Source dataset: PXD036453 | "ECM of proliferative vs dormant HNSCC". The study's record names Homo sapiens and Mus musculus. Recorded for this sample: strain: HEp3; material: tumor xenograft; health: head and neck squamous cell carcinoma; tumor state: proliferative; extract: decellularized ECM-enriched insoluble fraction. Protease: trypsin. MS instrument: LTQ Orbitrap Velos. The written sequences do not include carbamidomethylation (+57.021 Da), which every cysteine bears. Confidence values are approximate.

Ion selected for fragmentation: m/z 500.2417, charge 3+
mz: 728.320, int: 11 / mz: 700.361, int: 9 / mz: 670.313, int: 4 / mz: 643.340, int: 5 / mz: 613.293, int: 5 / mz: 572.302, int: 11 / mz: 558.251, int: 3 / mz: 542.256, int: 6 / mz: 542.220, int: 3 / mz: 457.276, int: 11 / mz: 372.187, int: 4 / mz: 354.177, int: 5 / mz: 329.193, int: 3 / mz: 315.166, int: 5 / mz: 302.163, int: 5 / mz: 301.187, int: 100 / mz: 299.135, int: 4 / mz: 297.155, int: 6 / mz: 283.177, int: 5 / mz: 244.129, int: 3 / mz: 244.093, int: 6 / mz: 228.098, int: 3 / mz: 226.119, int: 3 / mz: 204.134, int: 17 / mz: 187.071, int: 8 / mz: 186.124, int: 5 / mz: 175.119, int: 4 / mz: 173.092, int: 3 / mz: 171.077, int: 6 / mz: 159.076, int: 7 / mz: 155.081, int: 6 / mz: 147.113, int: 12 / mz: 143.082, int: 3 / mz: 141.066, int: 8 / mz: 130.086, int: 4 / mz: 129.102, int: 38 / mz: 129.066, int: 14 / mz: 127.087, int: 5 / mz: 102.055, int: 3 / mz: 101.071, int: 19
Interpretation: GEKGEP[Oxidation]GGAGADGVPGK (likely, 70%)
Peaks accounted for:
mz: 728.320, int: 11 b8 / mz: 700.361, int: 9 y8 / mz: 670.313, int: 4 unknown / mz: 643.340, int: 5 y7 / mz: 613.293, int: 5 unknown / mz: 572.302, int: 11 y6 / mz: 558.251, int: 3 unknown / mz: 542.256, int: 6 unknown / mz: 542.220, int: 3 unknown / mz: 457.276, int: 11 y5 / mz: 372.187, int: 4 b4 / mz: 354.177, int: 5 b4-H2O / mz: 329.193, int: 3 unknown / mz: 315.166, int: 5 b3 / mz: 302.163, int: 5 unknown / mz: 301.187, int: 100 y3 / mz: 299.135, int: 4 P[Oxidation]GGA internal / mz: 297.155, int: 6 b3-H2O / mz: 283.177, int: 5 y3-H2O / mz: 244.129, int: 3 unknown / mz: 244.093, int: 6 GAD internal / mz: 228.098, int: 3 P[Oxidation]GG internal / mz: 226.119, int: 3 unknown / mz: 204.134, int: 17 y2 / mz: 187.071, int: 8 b2 / mz: 186.124, int: 5 y2-H2O / mz: 175.119, int: 4 unknown / mz: 173.092, int: 3 unknown / mz: 171.077, int: 6 P[Oxidation]G internal / mz: 159.076, int: 7 a2 / mz: 155.081, int: 6 PG internal / mz: 147.113, int: 12 y1 / mz: 143.082, int: 3 P[Oxidation]G-CO internal / mz: 141.066, int: 8 unknown / mz: 130.086, int: 4 y1-NH3 / mz: 129.102, int: 38 y1-H2O / mz: 129.066, int: 14 GA internal / mz: 127.087, int: 5 PG-CO internal / mz: 102.055, int: 3 imm E / mz: 101.071, int: 19 GA-CO internal